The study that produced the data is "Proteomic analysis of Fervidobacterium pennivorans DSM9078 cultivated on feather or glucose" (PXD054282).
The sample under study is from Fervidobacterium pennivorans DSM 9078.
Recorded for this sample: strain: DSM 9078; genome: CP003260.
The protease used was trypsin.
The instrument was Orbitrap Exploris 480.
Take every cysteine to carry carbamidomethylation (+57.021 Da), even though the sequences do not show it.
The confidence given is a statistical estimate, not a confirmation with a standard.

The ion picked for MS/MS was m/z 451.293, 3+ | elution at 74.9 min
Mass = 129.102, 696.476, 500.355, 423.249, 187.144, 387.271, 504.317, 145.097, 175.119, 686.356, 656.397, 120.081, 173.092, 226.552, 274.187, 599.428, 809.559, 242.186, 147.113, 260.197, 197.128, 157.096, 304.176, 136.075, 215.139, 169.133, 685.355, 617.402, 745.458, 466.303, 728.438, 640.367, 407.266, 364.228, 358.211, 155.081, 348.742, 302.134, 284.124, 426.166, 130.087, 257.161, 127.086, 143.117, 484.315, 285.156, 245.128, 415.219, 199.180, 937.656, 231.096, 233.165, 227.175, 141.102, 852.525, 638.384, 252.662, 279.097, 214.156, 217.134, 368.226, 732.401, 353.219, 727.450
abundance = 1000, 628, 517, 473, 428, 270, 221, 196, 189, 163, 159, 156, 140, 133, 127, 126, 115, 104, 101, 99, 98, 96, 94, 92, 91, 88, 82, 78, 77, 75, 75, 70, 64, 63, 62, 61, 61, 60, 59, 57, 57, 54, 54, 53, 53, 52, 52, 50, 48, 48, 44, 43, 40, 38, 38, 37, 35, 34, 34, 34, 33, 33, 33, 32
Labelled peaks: 175.119 (y1) | 274.187 (y2) | 387.271 (y3) | 500.355 (y4) | 599.428 (y5) | 696.476 (y6) | 348.742 (y6++) | 809.559 (y7) | 937.656 (y8) | 173.092 (b2) | 302.134 (b3) | 415.219 (b4) | 656.397 (b6) | 852.525 (b8) | 257.161 (y2-NH3) | 155.081 (b2-H2O) | 284.124 (b3-H2O) | 638.384 (b6-H2O) | 368.226 (b7-H2O++) | 145.097 (a2) | 484.315 (int ELKI)
Top hit: ATELKIPVLLVR, probability 99%
Modified residues: none
Chemical formula: C63H114N16O16
Share of listed intensity explained: 38%
Bonds covered: 10 of 11
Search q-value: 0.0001
Organism: Fervidobacterium pennivorans
Observed mass: 1350.857 Da
Order not fixed by the main ion series: A1-T2